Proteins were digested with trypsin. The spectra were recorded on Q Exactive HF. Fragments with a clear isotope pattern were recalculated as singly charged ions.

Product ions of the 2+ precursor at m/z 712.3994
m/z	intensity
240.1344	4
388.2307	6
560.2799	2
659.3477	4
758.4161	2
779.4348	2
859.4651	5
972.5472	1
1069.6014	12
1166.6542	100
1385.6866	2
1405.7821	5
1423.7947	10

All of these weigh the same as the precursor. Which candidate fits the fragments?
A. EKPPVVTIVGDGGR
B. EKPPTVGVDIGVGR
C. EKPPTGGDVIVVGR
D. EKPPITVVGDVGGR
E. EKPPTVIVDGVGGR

Best fit: D
b and y ions matched in the spectrum: 4 for A, 4 for B, 3 for C, 8 for D and 6 for E.

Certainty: 0.99
Ions assigned: 388.2307: y4+ | 560.2799: y6+ | 659.3477: y7+ | 758.4161: y8+ | 859.4651: y9+ | 972.5472: y10+ | 1069.6014: y11+ | 1166.6542: y12+ | 240.1344: b2-H2O+ | 1423.7947: precursor+